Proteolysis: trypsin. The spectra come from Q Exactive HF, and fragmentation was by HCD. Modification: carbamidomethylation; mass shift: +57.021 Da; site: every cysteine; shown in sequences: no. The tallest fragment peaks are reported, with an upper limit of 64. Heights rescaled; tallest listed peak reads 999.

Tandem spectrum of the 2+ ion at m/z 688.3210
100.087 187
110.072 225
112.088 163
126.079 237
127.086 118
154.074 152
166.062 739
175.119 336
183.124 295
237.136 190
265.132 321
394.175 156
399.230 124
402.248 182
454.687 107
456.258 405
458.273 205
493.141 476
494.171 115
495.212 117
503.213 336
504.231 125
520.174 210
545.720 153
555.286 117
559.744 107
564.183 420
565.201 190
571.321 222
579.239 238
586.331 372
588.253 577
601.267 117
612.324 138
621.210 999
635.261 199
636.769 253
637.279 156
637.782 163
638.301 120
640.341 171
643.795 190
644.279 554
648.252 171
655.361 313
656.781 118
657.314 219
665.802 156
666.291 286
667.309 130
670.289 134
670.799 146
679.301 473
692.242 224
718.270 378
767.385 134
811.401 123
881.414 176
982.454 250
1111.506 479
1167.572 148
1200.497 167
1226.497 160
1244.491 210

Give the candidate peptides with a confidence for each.
1. [Formyl]-HVETNSYDVQR: strong, 85%

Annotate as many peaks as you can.
Imm-H 110.072, Imm-R-NH3 112.088, b(1) 166.062, y(1) 175.119, a(2) 237.136, b(2) 265.132, b(3) 394.175, y(3) 402.248, b(10)^2 601.267, y(7) 881.414, y(8) 982.454, y(9) 1111.506

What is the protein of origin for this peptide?
Villin-1 (VIL1, P09327), residues 128 to 138.

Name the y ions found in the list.
y1, y3, y7, y8 and y9.